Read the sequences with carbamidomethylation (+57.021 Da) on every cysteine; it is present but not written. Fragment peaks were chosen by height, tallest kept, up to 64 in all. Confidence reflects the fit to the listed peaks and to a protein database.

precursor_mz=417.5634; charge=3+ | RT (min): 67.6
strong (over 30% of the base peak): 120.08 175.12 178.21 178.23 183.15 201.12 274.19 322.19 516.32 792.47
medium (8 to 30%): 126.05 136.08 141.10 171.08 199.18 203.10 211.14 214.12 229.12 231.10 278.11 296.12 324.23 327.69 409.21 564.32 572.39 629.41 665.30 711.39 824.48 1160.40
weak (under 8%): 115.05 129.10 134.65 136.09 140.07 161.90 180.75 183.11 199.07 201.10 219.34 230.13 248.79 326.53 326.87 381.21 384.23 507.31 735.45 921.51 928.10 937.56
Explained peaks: 136.08 -> immonium Y | 175.12 -> y_1 | 201.12 -> a_2 | 229.12 -> b_2 | 274.19 -> y_2 | 516.32 -> y_3 | 629.41 -> y_4 | 792.47 -> y_5 | 921.51 -> y_6
Proposed sequence: DLTEYLK(+114.04)VR [99%]
Molecular formula: C55H91N15O18; Explained intensity: 35%; Bond coverage: 7 of 8; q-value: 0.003; Observed mass: 1249.668 Da; Stretches of unproven order: D1-L2

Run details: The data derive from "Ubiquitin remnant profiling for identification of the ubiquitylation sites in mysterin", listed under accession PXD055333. This sample is of Homo sapiens origin. The sample: strain: HEK293T; material: cells; genotype: mysterin RZ finger mutant (H4509A) overexpression; extract: K-ε-GG ubiquitin remnant peptide enrichment. The peptides come from proteins digested with trypsin. Fragment spectra were generated by HCD and measured on Orbitrap Fusion Lumos.